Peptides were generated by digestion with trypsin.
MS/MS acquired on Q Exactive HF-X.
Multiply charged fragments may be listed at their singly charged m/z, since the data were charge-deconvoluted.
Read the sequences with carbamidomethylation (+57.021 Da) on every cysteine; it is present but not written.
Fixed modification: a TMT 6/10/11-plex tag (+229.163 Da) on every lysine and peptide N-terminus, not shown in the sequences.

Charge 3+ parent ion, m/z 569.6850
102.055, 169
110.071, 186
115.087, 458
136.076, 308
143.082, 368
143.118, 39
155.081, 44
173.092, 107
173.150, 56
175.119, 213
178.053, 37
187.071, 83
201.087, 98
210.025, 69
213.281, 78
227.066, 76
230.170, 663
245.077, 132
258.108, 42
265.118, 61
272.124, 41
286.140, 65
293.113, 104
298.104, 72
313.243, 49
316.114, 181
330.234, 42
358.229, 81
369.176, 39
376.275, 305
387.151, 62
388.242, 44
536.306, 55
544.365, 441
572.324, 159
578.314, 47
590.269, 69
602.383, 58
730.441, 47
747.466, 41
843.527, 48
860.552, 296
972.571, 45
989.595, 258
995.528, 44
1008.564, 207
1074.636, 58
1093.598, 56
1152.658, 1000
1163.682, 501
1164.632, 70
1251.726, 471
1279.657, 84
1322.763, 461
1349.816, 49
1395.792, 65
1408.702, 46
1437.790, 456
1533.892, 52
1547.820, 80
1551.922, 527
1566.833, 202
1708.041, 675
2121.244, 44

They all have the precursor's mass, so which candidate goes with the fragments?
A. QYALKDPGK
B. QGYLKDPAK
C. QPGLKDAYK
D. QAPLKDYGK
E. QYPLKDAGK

B
Tally of matched b and y ions: 3 for A, 6 for B, 3 for C, 3 for D and 3 for E.

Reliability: 90%
Assigned peaks: 136.08 immonium Y, 230.17 cleaved tag, 330.23 a1, 358.23 b1, 376.28 y1, 544.37 y3, 578.31 b3, 1163.68 b6, 1349.82 y8